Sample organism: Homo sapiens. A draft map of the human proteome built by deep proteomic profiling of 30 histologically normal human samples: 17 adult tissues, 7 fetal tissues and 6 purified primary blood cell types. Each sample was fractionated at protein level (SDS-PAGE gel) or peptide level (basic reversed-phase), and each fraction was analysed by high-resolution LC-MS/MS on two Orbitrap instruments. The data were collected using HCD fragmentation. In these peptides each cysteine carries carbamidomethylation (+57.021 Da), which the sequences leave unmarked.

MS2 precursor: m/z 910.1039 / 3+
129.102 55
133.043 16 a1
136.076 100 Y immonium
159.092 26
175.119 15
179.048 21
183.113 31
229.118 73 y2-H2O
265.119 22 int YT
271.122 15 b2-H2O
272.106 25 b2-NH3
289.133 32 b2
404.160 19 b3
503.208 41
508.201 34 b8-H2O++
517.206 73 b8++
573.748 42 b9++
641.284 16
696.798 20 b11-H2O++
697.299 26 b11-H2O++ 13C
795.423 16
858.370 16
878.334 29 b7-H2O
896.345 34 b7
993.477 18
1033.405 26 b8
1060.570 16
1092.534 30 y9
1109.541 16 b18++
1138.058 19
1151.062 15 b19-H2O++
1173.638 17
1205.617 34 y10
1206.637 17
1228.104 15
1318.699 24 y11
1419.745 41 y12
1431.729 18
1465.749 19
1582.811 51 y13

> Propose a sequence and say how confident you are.
1. CKDDEFTHLYTLIVRPDNTYEV (prob. 99%)

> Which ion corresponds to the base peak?
What appears at m/z 136.076 is Y immonium, namely the immonium ion of tyrosine.

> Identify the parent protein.
Calreticulin (CALR, P27797), residues 163 to 184.

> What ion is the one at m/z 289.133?
m/z 289.133 is b2: the first 2 residues (CK), charge 1+.